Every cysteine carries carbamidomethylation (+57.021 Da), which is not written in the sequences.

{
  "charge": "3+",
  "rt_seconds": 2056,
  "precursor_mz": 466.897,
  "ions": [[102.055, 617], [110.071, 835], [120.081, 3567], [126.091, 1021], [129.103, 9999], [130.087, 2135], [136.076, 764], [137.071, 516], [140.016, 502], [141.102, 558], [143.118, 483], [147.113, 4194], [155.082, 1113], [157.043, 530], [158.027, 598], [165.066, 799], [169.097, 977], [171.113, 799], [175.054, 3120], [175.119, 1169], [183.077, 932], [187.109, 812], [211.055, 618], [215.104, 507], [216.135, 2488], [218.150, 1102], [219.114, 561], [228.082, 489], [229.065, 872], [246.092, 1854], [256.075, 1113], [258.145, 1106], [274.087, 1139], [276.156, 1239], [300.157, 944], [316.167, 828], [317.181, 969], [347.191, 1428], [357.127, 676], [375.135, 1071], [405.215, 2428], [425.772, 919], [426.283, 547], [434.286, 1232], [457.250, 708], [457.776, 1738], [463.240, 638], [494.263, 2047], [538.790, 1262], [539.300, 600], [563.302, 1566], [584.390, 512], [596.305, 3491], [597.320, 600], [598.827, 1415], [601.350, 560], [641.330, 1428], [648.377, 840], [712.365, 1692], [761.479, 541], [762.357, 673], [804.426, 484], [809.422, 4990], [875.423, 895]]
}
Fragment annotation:
imm. E 102.06
imm. F 120.08
y1-H2O 129.10
y1-NH3 130.09
internal-PA-CO 141.10
y1 147.11
internal-PA 169.10
a1 175.05
internal-SK 216.14
internal-AF 219.11
a2 246.09
b2-H2O 256.08
y2-H2O 258.15
b2 274.09
y2 276.16
internal-PAF 316.17
internal-TSK 317.18
y3 347.19
b3-H2O 357.13
b3 375.14
y7^2+ 405.22
y4 494.26
y10^2+ 563.30
y11^2+ 598.83
y5 641.33
y6 712.37
y7 809.42
Matches:
1. (+42.01)-CATSKPAFFAEK	0.99
Modifications: acetylation on the N-terminus; Source protein: Annexin A1 (ANXA1, P04083); Location: 270-281; Neutral mass: 1397.669 Da; Residues the ladder does not order: S4-K5

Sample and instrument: Organism(s): Homo sapiens. The sample was digested using trypsin. Acquired with HCD fragmentation.